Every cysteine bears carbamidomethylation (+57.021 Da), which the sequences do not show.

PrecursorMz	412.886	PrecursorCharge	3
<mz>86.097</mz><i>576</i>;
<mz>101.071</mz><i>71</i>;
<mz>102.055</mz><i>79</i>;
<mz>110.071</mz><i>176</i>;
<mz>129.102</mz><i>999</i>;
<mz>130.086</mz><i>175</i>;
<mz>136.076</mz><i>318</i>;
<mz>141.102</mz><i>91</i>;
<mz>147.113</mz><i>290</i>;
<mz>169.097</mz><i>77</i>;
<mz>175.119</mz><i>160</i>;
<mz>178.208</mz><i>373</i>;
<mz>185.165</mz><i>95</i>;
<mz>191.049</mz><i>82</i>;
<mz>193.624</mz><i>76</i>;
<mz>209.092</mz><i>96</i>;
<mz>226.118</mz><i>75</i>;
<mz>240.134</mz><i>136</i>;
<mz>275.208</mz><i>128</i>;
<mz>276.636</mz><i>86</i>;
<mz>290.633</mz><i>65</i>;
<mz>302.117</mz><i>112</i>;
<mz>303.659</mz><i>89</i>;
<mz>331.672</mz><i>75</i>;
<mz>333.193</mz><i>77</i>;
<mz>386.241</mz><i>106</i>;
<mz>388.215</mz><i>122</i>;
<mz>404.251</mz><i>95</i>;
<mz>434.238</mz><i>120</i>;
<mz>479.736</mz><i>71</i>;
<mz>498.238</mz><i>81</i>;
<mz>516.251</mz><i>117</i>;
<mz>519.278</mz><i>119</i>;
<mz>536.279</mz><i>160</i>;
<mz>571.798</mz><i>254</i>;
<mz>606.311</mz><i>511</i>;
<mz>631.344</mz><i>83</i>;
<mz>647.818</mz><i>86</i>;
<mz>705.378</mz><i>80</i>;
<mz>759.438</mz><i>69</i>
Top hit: [+42.0106]-M[+15.9949]KLTVSDEKK, 0.90
Formula: C52H93N13O19S | Monoisotopic mass: 1235.6431 Da | Matched intensity: 51% | Bonds covered: 6 of 9 | Stretches of unproven order: M1-T4
Annotated peaks: 147.11: y1 +K, 275.21: y2 +K, 404.25: y3 +E, 519.28: y4 +D, 606.31: y5 +S, 303.66: y5++, 705.38: y6 +V, 631.34: b5, 129.10: y1-H2O, 130.09: y1-NH3, 386.24: y3-H2O, 193.62: y3-H2O++, 86.10: L/I immonium, 102.06: E immonium

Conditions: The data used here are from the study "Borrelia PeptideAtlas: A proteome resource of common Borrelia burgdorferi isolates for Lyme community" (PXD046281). The specimen is from Borreliella burgdorferi.